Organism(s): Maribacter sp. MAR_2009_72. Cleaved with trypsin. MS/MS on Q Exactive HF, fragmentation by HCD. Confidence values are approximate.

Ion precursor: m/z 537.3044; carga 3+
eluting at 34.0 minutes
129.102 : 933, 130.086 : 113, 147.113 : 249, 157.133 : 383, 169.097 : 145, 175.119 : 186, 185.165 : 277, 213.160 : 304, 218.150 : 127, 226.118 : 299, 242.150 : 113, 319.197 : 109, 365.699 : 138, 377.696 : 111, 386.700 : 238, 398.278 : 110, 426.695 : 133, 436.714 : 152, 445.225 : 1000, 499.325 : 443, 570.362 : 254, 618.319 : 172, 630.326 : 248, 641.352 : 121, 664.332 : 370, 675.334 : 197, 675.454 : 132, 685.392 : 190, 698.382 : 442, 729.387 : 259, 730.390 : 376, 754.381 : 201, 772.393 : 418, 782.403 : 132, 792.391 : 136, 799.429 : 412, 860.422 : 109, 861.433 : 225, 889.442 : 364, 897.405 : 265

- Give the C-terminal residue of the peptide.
  Lysine [K].

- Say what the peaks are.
  y1 at 147.11, y2 at 218.15, y5 at 499.33, y6 at 570.36, y7 at 685.39, y8 at 799.43, b4 at 398.28, b8 at 698.38, y1-H2O at 129.10, y1-NH3 at 130.09, y8-NH3 at 782.40, internal AVA at 242.15

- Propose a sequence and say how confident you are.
  1. KVAVAGDGINDAPALAK, probability 0.99

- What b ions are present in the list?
  b4 and b8.

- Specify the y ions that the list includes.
  y1, y2, y5, y6, y7 and y8.